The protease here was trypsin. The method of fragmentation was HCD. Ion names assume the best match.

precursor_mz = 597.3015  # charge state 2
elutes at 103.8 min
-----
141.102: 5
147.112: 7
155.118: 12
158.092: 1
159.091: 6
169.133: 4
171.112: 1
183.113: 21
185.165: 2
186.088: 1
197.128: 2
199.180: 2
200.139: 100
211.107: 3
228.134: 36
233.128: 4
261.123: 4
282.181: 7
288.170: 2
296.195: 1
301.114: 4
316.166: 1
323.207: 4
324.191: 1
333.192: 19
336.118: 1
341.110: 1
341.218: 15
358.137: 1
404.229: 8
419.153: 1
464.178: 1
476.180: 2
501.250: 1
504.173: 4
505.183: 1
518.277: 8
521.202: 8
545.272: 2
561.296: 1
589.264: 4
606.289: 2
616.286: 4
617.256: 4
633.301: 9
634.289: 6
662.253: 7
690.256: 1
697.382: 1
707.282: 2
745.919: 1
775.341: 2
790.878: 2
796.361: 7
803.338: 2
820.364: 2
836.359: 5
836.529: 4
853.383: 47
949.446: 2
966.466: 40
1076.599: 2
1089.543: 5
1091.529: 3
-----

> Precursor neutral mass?
1192.588 Da; that is (m/z − 1.00728) times 2.

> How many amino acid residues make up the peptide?
Residue count: 10.

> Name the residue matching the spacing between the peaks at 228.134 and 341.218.
It works out to 113.084, which fits leucine or isoleucine (L/I) (residue mass 113.084).

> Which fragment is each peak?
y1 (147.112), y2 (333.192), y3 (404.229), y4 (518.277), y5 (633.301), y6 (796.361), y7 (853.383), y8 (966.466), b2 (228.134), b3 (341.218), y2-NH3 (316.166), y4-NH3 (501.250), y7-NH3 (836.359), y8-NH3 (949.446), b2-NH3 (211.107), b3-H2O (323.207), b3-NH3 (324.191), a2 (200.139), NA-CO internal (158.092), LG internal (171.112), NA internal (186.088), DNA internal (301.114), GYD internal (336.118), YDNA internal (464.178), immonium W (159.091)

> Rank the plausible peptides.
1) NLLGYDNAWK - 99%